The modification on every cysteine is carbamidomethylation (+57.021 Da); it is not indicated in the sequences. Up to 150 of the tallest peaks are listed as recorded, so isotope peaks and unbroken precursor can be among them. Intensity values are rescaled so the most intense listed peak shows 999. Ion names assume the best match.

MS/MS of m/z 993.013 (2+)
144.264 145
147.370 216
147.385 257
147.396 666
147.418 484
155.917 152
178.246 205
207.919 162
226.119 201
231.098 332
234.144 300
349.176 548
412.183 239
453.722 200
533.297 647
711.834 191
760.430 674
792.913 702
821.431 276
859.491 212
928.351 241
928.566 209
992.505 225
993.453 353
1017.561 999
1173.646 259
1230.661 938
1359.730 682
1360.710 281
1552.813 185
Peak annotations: y2 +SK (234.144) | y3 +D (349.176) | y5 +AI (533.297) | y8 +GAV (760.430) | y9 +V (859.491) | y11 +GT (1017.561) | y13 +GV (1173.646) | y14 +G (1230.661) | y15 +E (1359.730) | y17²⁺ +PQ (792.913) | y18²⁺ +G (821.431) | b2 +TE (231.098) | internal PQ (226.119) | internal GPQE (412.183)
Leading candidate: TEIGPQEGGVGTVGAVAIDSK (99%)
Mods: none; Theoretical neutral mass: 1984.0113 Da; Bonds covered: 12 of 20; Organism: Trichoplusia ni

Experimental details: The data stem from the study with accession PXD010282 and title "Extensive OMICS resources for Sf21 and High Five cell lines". The study covers Spodoptera frugiperda and Trichoplusia ni. Recorded for this sample: strain: High Five; material: cells; extract: tryptic peptides, high pH reversed-phase prefractionated; method: MaxQuant Andromeda peak list, HCD FTMS. The protease here was trypsin. Fragment m/z values are singly charged equivalents where a charge could be assigned, and as recorded otherwise.